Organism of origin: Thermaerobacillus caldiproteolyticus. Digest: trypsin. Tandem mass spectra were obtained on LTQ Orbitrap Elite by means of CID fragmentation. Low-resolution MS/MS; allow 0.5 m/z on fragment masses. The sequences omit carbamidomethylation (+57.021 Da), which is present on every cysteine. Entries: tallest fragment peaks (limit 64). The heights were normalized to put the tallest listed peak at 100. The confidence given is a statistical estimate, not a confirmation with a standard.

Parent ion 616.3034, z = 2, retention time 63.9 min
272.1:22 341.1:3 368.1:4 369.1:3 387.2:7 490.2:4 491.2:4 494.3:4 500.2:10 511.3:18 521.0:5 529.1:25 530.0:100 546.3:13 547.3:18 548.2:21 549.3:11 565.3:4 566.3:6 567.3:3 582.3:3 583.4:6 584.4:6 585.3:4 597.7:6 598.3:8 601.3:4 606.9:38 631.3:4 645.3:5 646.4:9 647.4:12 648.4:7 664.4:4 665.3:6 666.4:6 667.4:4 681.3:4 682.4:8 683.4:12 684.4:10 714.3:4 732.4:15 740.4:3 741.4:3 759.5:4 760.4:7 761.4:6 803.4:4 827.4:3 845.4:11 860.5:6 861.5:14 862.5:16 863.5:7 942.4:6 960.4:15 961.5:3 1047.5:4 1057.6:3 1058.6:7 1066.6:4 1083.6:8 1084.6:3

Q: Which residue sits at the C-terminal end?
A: R, arginine.

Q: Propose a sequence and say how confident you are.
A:
1. ALDEATMIDPR (confident)

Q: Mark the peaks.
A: y2 or a3 = 272.1; y3 = 387.2; b5 or y4 = 500.2; b6-H2O = 583.4; b6 = 601.3; prec-H2O(2+) = 606.9; y5 = 631.3; y6 or b7 = 732.4; y7 = 803.4; b8-H2O = 827.4; b8 = 845.4; b9-H2O = 942.4; b9 = 960.4; b9 isotope = 961.5; y9 = 1047.5; b10 = 1057.6

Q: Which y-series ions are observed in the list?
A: y3, y5, y7 and y9.

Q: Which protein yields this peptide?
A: Imidazoleglycerol-phosphate dehydratase (hisB, A0A7V9Z886), residues 174 to 184.

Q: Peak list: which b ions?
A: b6, b8, b9 and b10.

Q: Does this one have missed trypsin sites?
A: No missed sites.